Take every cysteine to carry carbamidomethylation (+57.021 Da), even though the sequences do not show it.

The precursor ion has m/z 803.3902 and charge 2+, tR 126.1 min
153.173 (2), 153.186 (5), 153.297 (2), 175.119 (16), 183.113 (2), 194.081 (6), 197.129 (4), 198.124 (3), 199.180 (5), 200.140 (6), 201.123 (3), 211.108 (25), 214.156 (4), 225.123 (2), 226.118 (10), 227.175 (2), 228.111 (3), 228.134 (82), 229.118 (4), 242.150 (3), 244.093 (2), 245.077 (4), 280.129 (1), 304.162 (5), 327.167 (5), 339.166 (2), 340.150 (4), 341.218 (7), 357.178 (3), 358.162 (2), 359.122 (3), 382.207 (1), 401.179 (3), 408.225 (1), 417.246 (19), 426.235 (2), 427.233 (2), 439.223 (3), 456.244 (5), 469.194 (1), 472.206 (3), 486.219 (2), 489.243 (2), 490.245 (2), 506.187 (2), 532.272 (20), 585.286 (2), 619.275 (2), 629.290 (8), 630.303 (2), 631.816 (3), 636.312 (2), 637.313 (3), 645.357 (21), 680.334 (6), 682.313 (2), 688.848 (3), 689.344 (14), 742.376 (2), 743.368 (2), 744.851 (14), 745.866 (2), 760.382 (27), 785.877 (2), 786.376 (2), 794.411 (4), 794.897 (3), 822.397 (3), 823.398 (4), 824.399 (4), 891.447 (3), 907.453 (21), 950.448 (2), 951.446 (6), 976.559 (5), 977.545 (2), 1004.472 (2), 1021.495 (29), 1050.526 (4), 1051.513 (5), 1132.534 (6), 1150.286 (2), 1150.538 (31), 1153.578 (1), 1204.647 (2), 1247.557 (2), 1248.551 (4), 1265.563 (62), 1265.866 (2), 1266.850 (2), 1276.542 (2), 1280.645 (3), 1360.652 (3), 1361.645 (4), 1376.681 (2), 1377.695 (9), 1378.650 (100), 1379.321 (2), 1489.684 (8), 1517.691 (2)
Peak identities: 175.12 = y1 +R; 304.16 = y2 +E; 417.25 = y3 +L; 532.27 = y4 +D; 645.36 = y5 +I; 760.38 = y6 +D; 907.45 = y7 +F; 1021.50 = y8 +N; 1150.54 = y9 +E; 1265.56 = y10 +D; 1378.65 = y11 +L; 228.13 = b2 +VQ; 341.22 = b3 +L; 456.24 = b4 +D; 585.29 = b5 +E; 742.38 = y6-H2O; 1004.47 = y8-NH3; 1132.53 = y9-H2O; 1247.56 = y10-H2O; 1489.68 = y12-NH3; 744.85 = y12-H2O++; 211.11 = b2-NH3; 439.22 = b4-NH3; 200.14 = a2; 201.12 = int LD-CO; 214.16 = int QL-CO; 229.12 = int LD; 242.15 = int QL; 244.09 = int EN; 245.08 = int DE; 340.15 = int LDE-H2O; 357.18 = int QLD; 358.16 = int LDE; 359.12 = int DEN; 472.21 = int LDEN; 486.22 = int QLDE; 506.19 = int DENF
Candidate: VQLDENFDIDLER
Conf.: 99%
Alternative assignments: none found
Modifications: none
Chemical formula: C69H108N18O26
Mass error: -1.5 ppm
Explained intensity: 73%
Bonds covered: 11 of 12
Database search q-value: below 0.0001
Protein: Histidinol-phosphate aminotransferase (hisC, O67857)
Position in protein: 123-135
Organism: Aquifex aeolicus
Measured neutral mass: 1604.766 Da

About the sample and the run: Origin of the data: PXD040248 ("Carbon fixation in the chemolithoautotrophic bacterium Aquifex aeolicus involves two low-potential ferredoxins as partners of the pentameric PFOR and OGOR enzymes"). The sample was sourced from Aquifex aeolicus. Recorded for this sample: strain: VF5; material: cells; medium: SME mineral medium with H2/CO2 and thiosulfate; time: late exponential phase; extract: soluble fraction. Digestion protease: trypsin. The mass spectrometer used was Q Exactive, with HCD as the fragmentation method.